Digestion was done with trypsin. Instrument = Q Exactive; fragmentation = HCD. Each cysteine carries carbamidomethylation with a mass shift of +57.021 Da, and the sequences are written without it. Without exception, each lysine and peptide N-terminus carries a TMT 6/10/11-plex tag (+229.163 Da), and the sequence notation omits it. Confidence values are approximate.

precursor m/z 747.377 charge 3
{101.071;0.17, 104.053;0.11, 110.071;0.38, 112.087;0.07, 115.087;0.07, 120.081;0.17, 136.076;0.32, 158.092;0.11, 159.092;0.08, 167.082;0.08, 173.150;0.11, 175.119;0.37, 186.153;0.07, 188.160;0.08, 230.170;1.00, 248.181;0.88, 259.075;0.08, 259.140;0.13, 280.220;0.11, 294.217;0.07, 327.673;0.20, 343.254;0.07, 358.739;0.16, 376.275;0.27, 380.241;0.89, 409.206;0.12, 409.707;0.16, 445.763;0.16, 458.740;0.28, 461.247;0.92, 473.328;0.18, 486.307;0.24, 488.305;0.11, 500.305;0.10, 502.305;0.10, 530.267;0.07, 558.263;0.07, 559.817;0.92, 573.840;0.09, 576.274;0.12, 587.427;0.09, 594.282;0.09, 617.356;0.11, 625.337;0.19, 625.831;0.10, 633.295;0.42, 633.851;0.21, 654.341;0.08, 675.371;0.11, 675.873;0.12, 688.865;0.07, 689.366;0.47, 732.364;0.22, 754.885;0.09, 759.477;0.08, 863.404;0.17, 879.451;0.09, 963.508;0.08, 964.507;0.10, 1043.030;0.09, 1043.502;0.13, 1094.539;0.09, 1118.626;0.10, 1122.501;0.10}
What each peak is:
- 175.119: y1
- 461.247: y4
- 576.274: y5
- 633.295: y6
- 732.364: y7
- 863.404: y8
- 1122.501: y10
- 587.427: b1
- 294.217: b1^2
- 759.477: b3
- 380.241: b3^2
- 445.763: b4^2
- 502.305: b5^2
- 1118.626: b6
- 559.817: b6^2
- 625.337: b7^2
- 689.366: b8^2
- 754.885: b9^2
- 158.092: y1-NH3
- 259.140: y2-NH3
- 558.263: y5-H2O
- 101.071: Imm-Q
- 104.053: Imm-M
- 112.087: Imm-R-NH3
- 230.170: whole tag
Top hit: KGDMLDMQMVGN[Deamidated]GQTR (confidence 99%)
Modifications: deamidation on N12
Elemental formula: C86[13C]8H160N24[15N]2O30S3
Monoisotopic mass: 2239.1165 Da
Intensity explained: 55%